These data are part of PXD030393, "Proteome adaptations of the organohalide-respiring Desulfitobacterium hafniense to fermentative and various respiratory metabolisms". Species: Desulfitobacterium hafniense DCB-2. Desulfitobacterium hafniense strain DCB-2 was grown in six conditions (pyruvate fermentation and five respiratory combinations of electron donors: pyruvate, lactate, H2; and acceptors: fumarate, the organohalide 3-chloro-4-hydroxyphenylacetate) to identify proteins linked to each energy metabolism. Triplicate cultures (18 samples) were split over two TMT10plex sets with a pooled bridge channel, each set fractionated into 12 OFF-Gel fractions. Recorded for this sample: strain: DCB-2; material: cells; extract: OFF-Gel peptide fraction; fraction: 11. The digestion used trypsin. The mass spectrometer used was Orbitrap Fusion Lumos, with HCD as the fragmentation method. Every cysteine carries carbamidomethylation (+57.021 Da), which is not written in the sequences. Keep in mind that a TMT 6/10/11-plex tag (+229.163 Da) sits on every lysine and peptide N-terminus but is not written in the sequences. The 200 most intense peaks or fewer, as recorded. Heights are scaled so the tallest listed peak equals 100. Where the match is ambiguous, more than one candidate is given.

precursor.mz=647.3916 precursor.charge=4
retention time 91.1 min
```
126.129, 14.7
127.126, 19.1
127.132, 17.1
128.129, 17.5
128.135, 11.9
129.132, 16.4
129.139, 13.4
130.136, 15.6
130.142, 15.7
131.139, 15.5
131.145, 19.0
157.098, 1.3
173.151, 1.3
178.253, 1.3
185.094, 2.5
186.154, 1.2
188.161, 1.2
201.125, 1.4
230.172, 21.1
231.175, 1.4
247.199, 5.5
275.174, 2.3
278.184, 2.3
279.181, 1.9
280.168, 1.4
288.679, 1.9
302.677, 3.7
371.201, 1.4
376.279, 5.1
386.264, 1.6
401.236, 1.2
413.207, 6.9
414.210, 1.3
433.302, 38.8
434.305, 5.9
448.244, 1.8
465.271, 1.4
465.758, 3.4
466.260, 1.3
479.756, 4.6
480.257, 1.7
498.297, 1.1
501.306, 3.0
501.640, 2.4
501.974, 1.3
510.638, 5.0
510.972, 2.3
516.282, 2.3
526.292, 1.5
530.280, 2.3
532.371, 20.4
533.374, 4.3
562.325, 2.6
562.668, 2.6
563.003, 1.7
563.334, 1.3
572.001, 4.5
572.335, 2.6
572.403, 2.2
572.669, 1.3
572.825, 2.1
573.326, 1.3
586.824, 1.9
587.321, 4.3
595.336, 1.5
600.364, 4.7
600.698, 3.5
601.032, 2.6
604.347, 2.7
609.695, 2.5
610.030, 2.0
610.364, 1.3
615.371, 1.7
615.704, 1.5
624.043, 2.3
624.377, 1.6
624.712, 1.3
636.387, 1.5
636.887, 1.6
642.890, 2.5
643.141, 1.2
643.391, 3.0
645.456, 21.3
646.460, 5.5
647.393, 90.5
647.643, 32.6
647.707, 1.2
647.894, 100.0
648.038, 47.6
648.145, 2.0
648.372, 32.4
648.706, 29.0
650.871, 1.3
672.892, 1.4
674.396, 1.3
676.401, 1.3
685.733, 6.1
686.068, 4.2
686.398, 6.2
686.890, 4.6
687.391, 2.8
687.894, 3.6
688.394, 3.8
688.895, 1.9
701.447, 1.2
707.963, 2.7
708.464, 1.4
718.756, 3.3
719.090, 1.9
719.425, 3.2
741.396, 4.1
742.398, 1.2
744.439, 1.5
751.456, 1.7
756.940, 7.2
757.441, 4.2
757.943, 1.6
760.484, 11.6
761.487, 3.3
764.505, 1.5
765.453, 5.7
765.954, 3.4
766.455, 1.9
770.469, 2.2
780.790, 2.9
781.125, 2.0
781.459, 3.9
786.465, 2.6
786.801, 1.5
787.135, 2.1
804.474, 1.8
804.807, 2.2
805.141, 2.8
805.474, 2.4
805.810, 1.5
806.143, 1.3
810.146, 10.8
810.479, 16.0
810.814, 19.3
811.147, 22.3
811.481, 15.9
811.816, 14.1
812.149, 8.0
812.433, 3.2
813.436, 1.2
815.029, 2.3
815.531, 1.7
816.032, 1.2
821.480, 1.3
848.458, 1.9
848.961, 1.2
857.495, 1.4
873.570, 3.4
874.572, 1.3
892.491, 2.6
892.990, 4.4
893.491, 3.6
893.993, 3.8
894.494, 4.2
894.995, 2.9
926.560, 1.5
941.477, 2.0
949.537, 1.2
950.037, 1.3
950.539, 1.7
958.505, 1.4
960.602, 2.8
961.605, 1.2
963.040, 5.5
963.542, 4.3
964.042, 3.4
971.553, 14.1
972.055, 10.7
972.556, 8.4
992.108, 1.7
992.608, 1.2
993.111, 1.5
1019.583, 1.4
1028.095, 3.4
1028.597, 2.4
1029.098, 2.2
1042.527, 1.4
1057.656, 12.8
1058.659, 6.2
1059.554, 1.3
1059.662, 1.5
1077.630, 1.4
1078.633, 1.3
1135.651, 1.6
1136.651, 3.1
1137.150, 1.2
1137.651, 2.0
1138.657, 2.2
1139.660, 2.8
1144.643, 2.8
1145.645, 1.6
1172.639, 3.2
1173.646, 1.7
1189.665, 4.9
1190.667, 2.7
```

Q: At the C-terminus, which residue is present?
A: K, that is, lysine.

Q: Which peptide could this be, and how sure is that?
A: W[Dioxidation]RPGAETLKPSLDLVGK (highly likely, 90%)

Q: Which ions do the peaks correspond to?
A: reporter ion (126.129), reporter ion (127.126), reporter ion (127.132), reporter ion (128.129), reporter ion (128.135), reporter ion (129.132), reporter ion (129.139), reporter ion (130.136), reporter ion (130.142), reporter ion (131.139), reporter ion (131.145), int VG (157.098), int PS (185.094), int SL (201.125), whole tag (230.172), whole tag iso1 (231.175), b2++ (302.677), b4-NH3++ (371.201), y1 (376.279), int PSLD (413.207), int PSLD iso1 (414.210), y2 (433.302), y2 iso1 (434.305), b1 (448.244), b6++ (479.756), b6++ iso1 (480.257), b9+++ (510.638), b9+++ iso1 (510.972), int PSLDL (526.292), b7++ (530.280), y3 (532.371), y3 iso1 (533.374), b11+++ (572.001), b11+++ iso1 (572.335), int TLK (572.403), b11+++ iso2 (572.669), b8++ (586.824), b2-NH3 (587.321), b2 (604.347), b12+++ (609.695), b12+++ iso1 (610.030), b12+++ iso2 (610.364), p-H2O++++ (642.890), p-NH3++++ (643.141), p-NH3++++ iso1 (643.391), y4 (645.456), y4 iso1 (646.460), p++++ (647.393), p++++ iso1 (647.643), b14+++ (685.733), b14+++ iso1 (686.068), b14+++ iso2 (686.398), int ETLK (701.447), y9++ (707.963), y9++ iso1 (708.464), b15+++ (718.756), b15+++ iso1 (719.090), b15+++ iso2 (719.425), b4-NH3 (741.396), b4-NH3 iso1 (742.398), b9-NH3++ (756.940), b9-NH3++ iso1 (757.441), b9-NH3++ iso2 (757.943), y5 (760.484), y5 iso1 (761.487), y10++ (764.505), b9++ (765.453), b9++ iso1 (765.954), b9++ iso2 (766.455), b5-NH3 (812.433), b5-NH3 iso1 (813.436), y11++ (815.029), y11++ iso1 (815.531), y11++ iso2 (816.032), b11++ (857.495), y6 (873.570), y6 iso1 (874.572), b6-NH3 (941.477), b6 (958.505), y7 (960.602), y7 iso1 (961.605), b13-NH3++ (963.040), b13-NH3++ iso1 (963.542), b13-NH3++ iso2 (964.042), b13++ (971.553), b13++ iso1 (972.055), b13++ iso2 (972.556), y15++ (992.108), y15++ iso1 (992.608), y15++ iso2 (993.111), b14-NH3++ (1019.583), b14++ (1028.095), b14++ iso1 (1028.597), b14++ iso2 (1029.098), b7-NH3 (1042.527), y8 (1057.656), y8 iso1 (1058.659), b7 (1059.554), y8 iso2 (1059.662), b15++ (1077.630), a8 (1144.643), a8 iso1 (1145.645), b8 (1172.639), b8 iso1 (1173.646)

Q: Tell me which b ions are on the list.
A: b1, b2, b6, b7, b8, b9, b11, b12, b13, b14 and b15.